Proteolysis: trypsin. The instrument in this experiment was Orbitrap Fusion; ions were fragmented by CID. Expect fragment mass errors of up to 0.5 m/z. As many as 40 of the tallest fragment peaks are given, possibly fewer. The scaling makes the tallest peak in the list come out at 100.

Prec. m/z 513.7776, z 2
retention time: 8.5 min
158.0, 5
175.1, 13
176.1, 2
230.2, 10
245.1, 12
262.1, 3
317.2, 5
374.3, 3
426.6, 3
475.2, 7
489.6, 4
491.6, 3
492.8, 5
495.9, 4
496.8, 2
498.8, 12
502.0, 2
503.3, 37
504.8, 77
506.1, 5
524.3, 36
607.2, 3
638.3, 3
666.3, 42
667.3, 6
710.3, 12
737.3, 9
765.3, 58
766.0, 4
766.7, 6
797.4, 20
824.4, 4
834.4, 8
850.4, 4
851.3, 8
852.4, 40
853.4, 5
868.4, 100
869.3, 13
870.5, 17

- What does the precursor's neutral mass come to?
  It is 1025.541 Da, since (m/z − 1.00728) × 2 gives that value.

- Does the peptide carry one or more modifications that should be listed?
  Yes. The peptide carries the following: a TMT 6/10/11-plex tag on the N-terminus.

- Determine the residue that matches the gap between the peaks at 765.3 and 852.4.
  Observed difference: 87.1. Matching residue: serine (S). Residue mass: 87.0.

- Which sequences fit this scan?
  [+229.1629]-SGEYVSR
Estimated confidence: confident

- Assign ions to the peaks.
  158.0 = y1-NH3; 175.1 = y1; 245.1 = y2-NH3; 262.1 = y2; 317.2 = b1; 374.3 = b2; 475.2 = a3; 503.3 = b3; 504.8 = p-H2O(2+); 524.3 = y4; 638.3 = a4; 666.3 = b4; 667.3 = b4 isotope; 710.3 = y6; 737.3 = a5; 765.3 = b5; 824.4 = a6; 834.4 = b6-H2O; 852.4 = b6; 853.4 = b6 isotope

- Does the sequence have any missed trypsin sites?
  Zero missed sites.

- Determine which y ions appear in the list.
  y1, y2, y4 and y6.

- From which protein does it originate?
  Elongation factor P (efp, P0A6N6), residues 180 to 186.

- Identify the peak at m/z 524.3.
  The peak at m/z 524.3 is the ion y4, which here means the last 4 residues (YVSR), charge 1+.